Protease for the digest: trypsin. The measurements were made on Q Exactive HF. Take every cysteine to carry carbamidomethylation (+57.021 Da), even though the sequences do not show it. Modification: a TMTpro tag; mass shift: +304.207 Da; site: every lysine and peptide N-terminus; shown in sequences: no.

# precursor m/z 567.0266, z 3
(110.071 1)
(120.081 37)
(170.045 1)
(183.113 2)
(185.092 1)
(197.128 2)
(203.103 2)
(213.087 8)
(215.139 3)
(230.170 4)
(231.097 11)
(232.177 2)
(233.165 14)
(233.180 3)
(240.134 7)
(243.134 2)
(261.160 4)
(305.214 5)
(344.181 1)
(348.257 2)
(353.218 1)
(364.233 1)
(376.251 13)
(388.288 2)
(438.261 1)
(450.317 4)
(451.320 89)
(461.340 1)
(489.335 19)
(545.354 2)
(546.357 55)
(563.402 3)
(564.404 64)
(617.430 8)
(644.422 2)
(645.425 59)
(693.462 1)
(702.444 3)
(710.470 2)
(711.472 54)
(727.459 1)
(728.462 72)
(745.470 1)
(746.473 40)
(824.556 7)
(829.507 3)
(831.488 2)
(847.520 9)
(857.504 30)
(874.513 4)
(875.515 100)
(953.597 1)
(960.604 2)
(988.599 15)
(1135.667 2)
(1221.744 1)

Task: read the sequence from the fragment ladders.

The precursor ion (m/z 567.0266, charge 3+) has a neutral mass of 1698.058 Da.

For the y series, read from the C-terminus and start from water plus a proton (19.018):
y1 451.320: +432.302 = K(+304.21)
y2 564.404: +113.084 = L/I
y3 711.472: +147.068 = F
y4 824.556: +113.084 = L/I
y5 953.597: +129.041 = E
Delta (MH+ - last y): 745.47 = a stretch of undetermined residues

b fragments, read from the N-terminus, starting with one proton (1.007):
b1 376.251: +375.244 = A with the terminal +304.21
b2 489.335: +113.084 = L/I
b3 546.357: +57.022 = G
b4 645.425: +99.068 = V
b5 746.473: +101.048 = T
b6 875.515: +129.042 = E
b7 988.599: +113.084 = L/I
b8 1135.667: +147.068 = F
MH+ - H2O - last b ion: 545.39 = possibly K(+304.21) + L/I (order not shown)

Peptide match ALGVTEIFIK; calc. mass 1698.058 Da. Telling L from I takes more than these masses.

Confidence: high
Fragment annotation: 120.081 is imm. F | 203.103 is internal TE-CO | 213.087 is internal TE-H2O | 215.139 is internal EI-CO | 231.097 is internal TE | 233.165 is internal IF-CO | 243.134 is internal EI | 261.160 is internal IF | 305.214 is whole tag | 344.181 is internal TEI | 348.257 is a1 | 376.251 is b1 | 451.320 is y1 | 461.340 is a2 | 489.335 is b2 | 546.357 is b3 | 564.404 is y2 | 617.430 is a4 | 645.425 is b4 | 693.462 is y3-H2O | 711.472 is y3 | 728.462 is b5-H2O | 746.473 is b5 | 824.556 is y4 | 847.520 is a6 | 857.504 is b6-H2O | 875.515 is b6 | 953.597 is y5 | 960.604 is a7 | 988.599 is b7 | 1135.667 is b8